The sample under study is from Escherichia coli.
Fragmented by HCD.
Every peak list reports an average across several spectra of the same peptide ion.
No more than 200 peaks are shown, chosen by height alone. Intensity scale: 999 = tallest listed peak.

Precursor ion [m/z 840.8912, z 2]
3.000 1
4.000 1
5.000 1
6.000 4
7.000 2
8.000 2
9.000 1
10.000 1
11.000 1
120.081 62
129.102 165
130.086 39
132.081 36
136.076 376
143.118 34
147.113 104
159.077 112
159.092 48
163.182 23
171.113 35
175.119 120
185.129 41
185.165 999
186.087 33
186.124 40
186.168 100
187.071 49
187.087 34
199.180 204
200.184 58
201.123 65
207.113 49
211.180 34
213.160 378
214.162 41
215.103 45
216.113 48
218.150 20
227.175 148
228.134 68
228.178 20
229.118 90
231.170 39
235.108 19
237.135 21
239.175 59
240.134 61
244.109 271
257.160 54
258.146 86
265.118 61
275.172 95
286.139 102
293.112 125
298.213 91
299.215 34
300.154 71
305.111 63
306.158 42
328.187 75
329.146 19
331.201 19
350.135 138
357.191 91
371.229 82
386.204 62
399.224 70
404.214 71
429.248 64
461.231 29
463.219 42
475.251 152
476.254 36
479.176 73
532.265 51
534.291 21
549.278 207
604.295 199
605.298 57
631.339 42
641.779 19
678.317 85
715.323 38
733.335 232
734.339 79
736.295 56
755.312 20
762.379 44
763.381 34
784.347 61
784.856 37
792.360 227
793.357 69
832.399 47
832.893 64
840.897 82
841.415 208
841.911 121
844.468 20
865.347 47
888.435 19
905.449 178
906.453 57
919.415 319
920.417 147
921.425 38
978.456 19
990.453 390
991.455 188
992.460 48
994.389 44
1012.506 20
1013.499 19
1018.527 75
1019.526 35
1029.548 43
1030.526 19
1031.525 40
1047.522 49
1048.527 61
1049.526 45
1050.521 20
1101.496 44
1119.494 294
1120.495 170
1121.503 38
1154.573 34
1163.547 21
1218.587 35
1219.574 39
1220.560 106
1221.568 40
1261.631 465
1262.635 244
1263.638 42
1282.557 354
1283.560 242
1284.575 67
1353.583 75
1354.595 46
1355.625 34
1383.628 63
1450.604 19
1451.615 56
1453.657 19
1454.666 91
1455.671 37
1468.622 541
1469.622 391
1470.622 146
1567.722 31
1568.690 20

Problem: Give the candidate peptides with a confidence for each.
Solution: IVN[Deamidated]AYEAWEEAEQK
Certainty: very high

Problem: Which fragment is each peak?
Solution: y1-H2O at 129.102, y1-NH3 at 130.086, Y immonium at 136.076, y1 at 147.113, N[Deamidated]A-CO internal at 159.077, W immonium at 159.092, a2 at 185.165, a2 isotope at 186.168, N[Deamidated]A internal at 187.071, AY-CO internal at 207.113, b2 at 213.160, b2 isotope at 214.162, VN[Deamidated] internal at 215.103, AY internal at 235.108, y2-H2O at 257.160, y2-NH3 at 258.146, YE-CO internal at 265.118, y2 at 275.172, VN[Deamidated]A internal at 286.139, YE internal at 293.112, b3 at 328.187, AEQ internal at 329.146, N[Deamidated]AY internal at 350.135, a4 at 371.229, y3-H2O at 386.204, b4 at 399.224, y3 at 404.214, y4 at 475.251, y4 isotope at 476.254, N[Deamidated]AYE internal at 479.176, y5 at 604.295, y5 isotope at 605.298, y10^2 at 641.779, y6-H2O at 715.323, y6 at 733.335, y6 isotope at 734.339, y13^2 at 784.347, y13^2 isotope at 784.856, parent^2 at 840.897, y7 at 919.415, y7 isotope at 920.417, y7 2nd isotope at 921.425, y8 at 990.453, y8 isotope at 991.455, y8 2nd isotope at 992.460, y9 at 1119.494, y9 isotope at 1120.495, y9 2nd isotope at 1121.503, y10 at 1282.557, y10 isotope at 1283.560, y10 2nd isotope at 1284.575, y11 at 1353.583, y11 isotope at 1354.595, y12-H2O at 1450.604, y12 at 1468.622, y12 isotope at 1469.622, y12 2nd isotope at 1470.622